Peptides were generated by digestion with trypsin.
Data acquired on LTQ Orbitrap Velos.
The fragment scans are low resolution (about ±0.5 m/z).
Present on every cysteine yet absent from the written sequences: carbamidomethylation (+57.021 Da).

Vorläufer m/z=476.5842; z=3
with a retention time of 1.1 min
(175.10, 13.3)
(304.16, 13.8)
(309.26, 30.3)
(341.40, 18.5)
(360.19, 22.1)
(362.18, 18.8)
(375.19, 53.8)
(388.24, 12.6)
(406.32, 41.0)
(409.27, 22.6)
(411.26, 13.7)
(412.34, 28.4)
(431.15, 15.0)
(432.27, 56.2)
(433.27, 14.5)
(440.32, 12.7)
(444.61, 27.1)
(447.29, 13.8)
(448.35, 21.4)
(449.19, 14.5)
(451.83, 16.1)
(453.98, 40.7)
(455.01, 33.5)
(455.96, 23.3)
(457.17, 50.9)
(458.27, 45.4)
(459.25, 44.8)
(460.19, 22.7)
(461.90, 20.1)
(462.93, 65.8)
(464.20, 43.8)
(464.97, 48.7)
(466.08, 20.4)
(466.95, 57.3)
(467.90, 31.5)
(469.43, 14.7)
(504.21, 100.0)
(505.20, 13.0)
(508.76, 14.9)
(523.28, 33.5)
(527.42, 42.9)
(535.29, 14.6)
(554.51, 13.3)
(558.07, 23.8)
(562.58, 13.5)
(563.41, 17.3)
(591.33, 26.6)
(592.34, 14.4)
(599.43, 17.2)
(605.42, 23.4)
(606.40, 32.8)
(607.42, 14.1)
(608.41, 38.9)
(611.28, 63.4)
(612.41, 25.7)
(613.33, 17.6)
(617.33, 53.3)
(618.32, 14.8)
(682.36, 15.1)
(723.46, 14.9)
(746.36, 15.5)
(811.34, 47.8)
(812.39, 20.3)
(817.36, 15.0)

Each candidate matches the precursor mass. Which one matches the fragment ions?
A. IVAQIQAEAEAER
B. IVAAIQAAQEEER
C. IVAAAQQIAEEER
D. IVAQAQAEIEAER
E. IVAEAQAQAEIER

IVAQAQAEIEAER, candidate D.

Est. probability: 99%
Identified fragments: 175.10 = y1, 304.16 = y2, 309.26 = y5 2+, 375.19 = y3, 406.32 = b8 2+, 409.27 = y7 2+, 453.98 = b9-H2O 2+, 462.93 = b9 2+, 504.21 = y4, 505.20 = y4 isotope, 508.76 = y9 2+, 527.42 = b10 2+, 608.41 = y11 2+, 611.28 = b6, 612.41 = b6 isotope, 617.33 = y5, 618.32 = y5 isotope, 682.36 = b7, 746.36 = y6, 811.34 = b8, 812.39 = b8 isotope, 817.36 = y7